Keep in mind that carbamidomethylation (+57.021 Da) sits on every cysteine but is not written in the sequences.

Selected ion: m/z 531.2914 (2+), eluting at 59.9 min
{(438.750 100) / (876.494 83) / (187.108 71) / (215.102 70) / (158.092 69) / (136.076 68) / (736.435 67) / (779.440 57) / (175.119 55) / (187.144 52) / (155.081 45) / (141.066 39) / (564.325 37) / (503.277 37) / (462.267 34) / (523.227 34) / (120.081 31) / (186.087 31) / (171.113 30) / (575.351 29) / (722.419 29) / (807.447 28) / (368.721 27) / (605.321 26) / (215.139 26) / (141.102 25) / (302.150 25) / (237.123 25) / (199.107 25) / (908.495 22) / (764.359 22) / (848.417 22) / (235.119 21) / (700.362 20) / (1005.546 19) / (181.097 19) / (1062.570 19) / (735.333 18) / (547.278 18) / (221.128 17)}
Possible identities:
1. NAPGFLTSVR (confidence 0.99)
Modifications: none; Molecular formula: C47H76N14O14; Calculated monoisotopic mass: 1060.5665 Da; Share of listed intensity explained: 36%; Bonds covered: 6 of 9; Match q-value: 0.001; Residues whose order the peaks leave open: N1-A2, T7-V9
Peaks accounted for:
175.119	y1
462.267	y4
575.351	y5
722.419	y6
779.440	y7
876.494	y8
438.750	y8++
186.087	b2
158.092	a2
302.150	int(PGF)
120.081	immonium F

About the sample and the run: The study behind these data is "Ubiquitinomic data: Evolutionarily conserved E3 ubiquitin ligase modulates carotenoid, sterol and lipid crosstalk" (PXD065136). The sample was prepared from Phaffia rhodozyma. Experimental condition: strain: CBS 6938; material: cells; time: 12 h culture; extract: K-ε-GG ubiquitin remnant peptide enrichment. The peptides result from digestion with trypsin. Instrument: Q Exactive HF-X, HCD.